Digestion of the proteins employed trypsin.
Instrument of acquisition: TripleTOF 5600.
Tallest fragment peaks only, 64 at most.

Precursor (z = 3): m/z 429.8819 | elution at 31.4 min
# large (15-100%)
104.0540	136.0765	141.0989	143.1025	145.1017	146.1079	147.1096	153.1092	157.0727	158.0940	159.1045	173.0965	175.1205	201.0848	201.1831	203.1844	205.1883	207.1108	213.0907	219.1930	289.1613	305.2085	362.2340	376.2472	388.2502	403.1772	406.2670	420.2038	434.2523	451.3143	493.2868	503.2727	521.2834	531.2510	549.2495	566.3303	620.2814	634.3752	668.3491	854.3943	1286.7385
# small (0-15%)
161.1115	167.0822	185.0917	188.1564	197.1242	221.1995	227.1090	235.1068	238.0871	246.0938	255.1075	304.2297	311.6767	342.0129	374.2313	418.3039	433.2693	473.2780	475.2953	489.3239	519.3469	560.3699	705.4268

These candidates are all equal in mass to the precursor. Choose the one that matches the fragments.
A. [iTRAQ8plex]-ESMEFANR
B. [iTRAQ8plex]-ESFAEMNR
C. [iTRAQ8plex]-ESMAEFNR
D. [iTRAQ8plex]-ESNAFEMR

B: [iTRAQ8plex]-ESFAEMNR. Per candidate, the matched b and y ions number 5 for A, 9 for B, 5 for C and 4 for D.

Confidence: 99%
Labelled peaks: y1 = 175.1205 | y2 = 289.1613 | y3 = 420.2038 | y4 = 549.2495 | y5 = 620.2814 | y7 = 854.3943 | b1 = 434.2523 | b2 = 521.2834 | b3 = 668.3491 | y1-NH3 = 158.0940 | y3-NH3 = 403.1772 | b2-H2O = 503.2727 | a1 = 406.2670 | a2 = 493.2868 | imm(M) = 104.0540